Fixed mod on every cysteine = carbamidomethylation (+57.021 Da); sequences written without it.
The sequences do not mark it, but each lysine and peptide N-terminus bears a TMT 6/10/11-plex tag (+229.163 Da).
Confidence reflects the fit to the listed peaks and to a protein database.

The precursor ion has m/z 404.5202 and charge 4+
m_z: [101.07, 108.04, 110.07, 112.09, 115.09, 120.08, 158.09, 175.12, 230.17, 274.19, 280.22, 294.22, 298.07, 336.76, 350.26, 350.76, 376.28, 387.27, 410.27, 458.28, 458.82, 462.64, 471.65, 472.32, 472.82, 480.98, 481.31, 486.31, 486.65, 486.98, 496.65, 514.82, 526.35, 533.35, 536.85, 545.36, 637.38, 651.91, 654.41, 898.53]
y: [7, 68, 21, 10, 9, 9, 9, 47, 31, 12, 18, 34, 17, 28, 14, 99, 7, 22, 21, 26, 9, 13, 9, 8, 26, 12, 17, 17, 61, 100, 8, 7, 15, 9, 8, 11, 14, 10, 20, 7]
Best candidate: KLPFQRLVR
Confidence: 99%
PTMs: only the fixed ones
Elemental formula: C70[13C]8H133N19[15N]2O15
Monoisotopic mass: 1614.0499 Da
Matched intensity: 49%
Cleavages seen: 7 of 8
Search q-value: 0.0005
Observed mass: 1614.052 Da
Assignments: 175.12 -> y1, 274.19 -> y2, 387.27 -> y3, 458.28 -> y7 2+, 514.82 -> y8 2+, 294.22 -> b1 2+, 350.76 -> b2 2+, 472.82 -> b4 2+, 536.85 -> b5 2+, 410.27 -> b6 3+, 480.98 -> b8 3+, 158.09 -> y1-NH3, 526.35 -> y4-NH3, 654.41 -> y5-NH3, 898.53 -> y7-NH3, 101.07 -> immonium Q, 112.09 -> immonium R-NH3, 120.08 -> immonium F, 230.17 -> intact tag, 481.31 -> b8 3+ iso1

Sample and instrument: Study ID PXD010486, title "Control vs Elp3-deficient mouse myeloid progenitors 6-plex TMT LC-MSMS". Origin (species): Mus musculus. Sample conditions: material: bone marrow myeloid progenitor cells (Lineage- Sca1- Kit+); genotypes mixed: control (Elp3 floxed) and Elp3-deficient (Elp3 floxed vav-iCre), 3 each. Enzyme used for proteolysis: trypsin. Acquisition instrument: Q Exactive.